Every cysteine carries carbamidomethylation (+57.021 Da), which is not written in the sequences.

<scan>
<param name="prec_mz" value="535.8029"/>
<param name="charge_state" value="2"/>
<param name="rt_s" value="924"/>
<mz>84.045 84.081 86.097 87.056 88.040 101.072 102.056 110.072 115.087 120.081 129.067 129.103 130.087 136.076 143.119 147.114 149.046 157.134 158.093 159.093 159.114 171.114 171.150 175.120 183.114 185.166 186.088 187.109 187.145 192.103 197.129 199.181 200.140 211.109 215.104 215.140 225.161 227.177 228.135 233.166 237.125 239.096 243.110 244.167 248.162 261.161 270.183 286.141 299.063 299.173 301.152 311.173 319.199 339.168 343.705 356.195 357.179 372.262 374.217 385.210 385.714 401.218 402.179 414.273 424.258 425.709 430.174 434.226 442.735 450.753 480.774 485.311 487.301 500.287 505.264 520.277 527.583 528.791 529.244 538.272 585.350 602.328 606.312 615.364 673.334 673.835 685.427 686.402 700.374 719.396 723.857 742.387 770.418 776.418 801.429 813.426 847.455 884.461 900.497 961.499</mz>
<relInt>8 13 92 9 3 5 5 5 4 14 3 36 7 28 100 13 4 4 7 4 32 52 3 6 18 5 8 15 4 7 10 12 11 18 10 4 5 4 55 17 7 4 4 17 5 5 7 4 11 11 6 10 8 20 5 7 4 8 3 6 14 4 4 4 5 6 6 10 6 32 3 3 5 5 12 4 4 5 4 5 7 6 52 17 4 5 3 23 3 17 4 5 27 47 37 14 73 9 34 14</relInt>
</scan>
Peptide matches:
#1 AVVDAGWKPK 99%
Molecular formula: C50H79N13O13 | Calculated mass: 1069.5920 Da | Intensity explained: 32% | Bonds covered: 8 of 9 | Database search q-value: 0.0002 | Measured neutral mass: 1069.591 Da | Order not shown by the fragments: G6-W7
Annotated peaks: 147.114 (y1) | 244.167 (y2) | 372.262 (y3) | 615.364 (y5) | 686.402 (y6) | 343.705 (y6²⁺) | 801.429 (y7) | 401.218 (y7²⁺) | 900.497 (y8) | 450.753 (y8²⁺) | 500.287 (y9²⁺) | 171.114 (b2) | 270.183 (b3) | 385.210 (b4) | 129.103 (y1-H2O) | 130.087 (y1-NH3) | 143.119 (a2) | 286.141 (int VDA) | 430.174 (int DAGW) | 84.081 (imm. K-NH3) | 88.040 (imm. D) | 159.093 (imm. W)
Further peaks fit a co-eluting peptide: SVNPADIQAR, 2+, precursor 535.78. Ions: 175.120 (y1) | 187.109 (b2) | 301.152 (b3) | 374.217 (y3) | 487.301 (y4) | 602.328 (y5) | 770.418 (y7) | 884.461 (y8)

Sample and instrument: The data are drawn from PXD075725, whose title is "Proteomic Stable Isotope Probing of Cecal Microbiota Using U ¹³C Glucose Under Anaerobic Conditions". Conditions of this sample: organism: mouse cecal microbiota; treatment: 100% U-13C glucose labelling; medium: deoxygenated M9 medium with 0.3 g/L sodium thioglycolate; setting: anaerobic incubation. Digest: trypsin. The instrument was Orbitrap Fusion Lumos, and the fragmentation method was HCD.